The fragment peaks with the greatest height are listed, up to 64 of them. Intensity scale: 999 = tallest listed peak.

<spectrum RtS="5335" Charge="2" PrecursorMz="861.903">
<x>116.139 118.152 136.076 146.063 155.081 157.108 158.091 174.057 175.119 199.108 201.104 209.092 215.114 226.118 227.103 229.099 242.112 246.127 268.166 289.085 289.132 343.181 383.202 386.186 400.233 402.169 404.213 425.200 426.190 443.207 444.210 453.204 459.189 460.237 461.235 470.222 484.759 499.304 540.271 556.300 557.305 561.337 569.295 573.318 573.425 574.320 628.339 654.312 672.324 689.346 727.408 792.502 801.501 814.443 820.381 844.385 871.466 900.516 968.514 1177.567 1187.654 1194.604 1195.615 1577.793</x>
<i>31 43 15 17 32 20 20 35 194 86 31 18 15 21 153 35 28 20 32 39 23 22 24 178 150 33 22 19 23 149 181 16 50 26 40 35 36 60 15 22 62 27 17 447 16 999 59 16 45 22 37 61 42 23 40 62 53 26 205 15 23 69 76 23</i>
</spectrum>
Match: [Acetyl]-MEPEPEPGSVEVPAGR, near certain
Calculated monoisotopic mass: 1721.7931 Da
Share of listed intensity explained: 28%
Backbone bonds with an ion: 10 of 15
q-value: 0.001
Organism: Mus musculus
Observed mass: 1721.791 Da
Stretches of unproven order: E2-E4, P5-E6, P13-G15
Peak annotations: 968.51 y10, 175.12 y1, 400.23 y4, 1195.62 y12 M+1, 1194.60 y12, 499.30 y5, 628.34 y6, 871.47 y9, 727.41 y7, 484.76 y10++, 470.22 internal-PGSVE, 174.06 b1, 268.17 internal-VPA, 242.11 internal-PGS, 383.20 y4-NH3, 814.44 y8, 226.12 internal-PAG, 157.11 y1-H2O, 158.09 y1-NH3, 146.06 a1, 569.30 internal-PGSVEV, 1177.57 y12-NH3, 540.27 y11-H2O++, 215.11 y2-NH3

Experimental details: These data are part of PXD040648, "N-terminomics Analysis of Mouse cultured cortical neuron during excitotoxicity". Source species: Mus musculus. Sample conditions: strain: C57BL/6; material: primary cortical neurons (embryonic, 7 days in vitro); medium: neurobasal medium with B27; extract: N-terminal peptide enrichment (TAILS); fraction: fraction 1. Digestion was done with trypsin. Note that the data were acquired on LTQ Orbitrap with HCD fragmentation.